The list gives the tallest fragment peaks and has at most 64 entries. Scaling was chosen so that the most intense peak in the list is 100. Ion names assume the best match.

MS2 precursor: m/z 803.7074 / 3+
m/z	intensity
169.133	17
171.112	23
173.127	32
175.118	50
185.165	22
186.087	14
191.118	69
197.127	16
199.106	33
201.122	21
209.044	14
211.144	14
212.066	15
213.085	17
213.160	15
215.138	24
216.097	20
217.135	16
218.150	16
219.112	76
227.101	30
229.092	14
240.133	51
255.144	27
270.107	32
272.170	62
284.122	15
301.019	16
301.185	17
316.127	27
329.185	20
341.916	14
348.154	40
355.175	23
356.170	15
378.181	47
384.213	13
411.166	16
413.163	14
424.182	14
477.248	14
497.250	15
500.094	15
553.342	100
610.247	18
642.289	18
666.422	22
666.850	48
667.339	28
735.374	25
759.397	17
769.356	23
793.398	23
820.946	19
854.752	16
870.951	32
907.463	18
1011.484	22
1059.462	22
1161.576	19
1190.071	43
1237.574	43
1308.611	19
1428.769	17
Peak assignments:
y_2: 218.150
y_3: 378.181
y_4: 477.248
y_6: 769.356
y_8: 1011.484
y_10: 1237.574
y_11: 1308.611
b_2: 201.122
b_4: 329.185
b_3-H2O: 240.133
a_2: 173.127
a_4: 301.185
Leading candidate: LSGAMGTFAHQAPEIEEYVC(+57.02)AK
Match confidence: 90%
Modifications: carbamidomethylation on C20
Formula: C105H161N27O34S2
Precursor mass error: -5.7 ppm
Explained intensity: 20%
Bond coverage: 9 of 21
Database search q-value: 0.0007
Protein match: Adenylosuccinate lyase (purB, A0A0K2G9V1)
Protein positions: 186-207
Organism: Nitrospira moscoviensis

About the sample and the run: The specimen is from Nitrospira moscoviensis. Sample conditions: run type: fraction series; strain: M-1; genome: NZ_CP011801.1; material: cells; medium: NOB mineral salts medium with nitrite; setting: membrane bioreactor, steady state; extract: soluble protein fraction, high pH reversed-phase fractionated; fraction: high pH fraction 6. The digest was prepared with trypsin. Acquired on Q Exactive.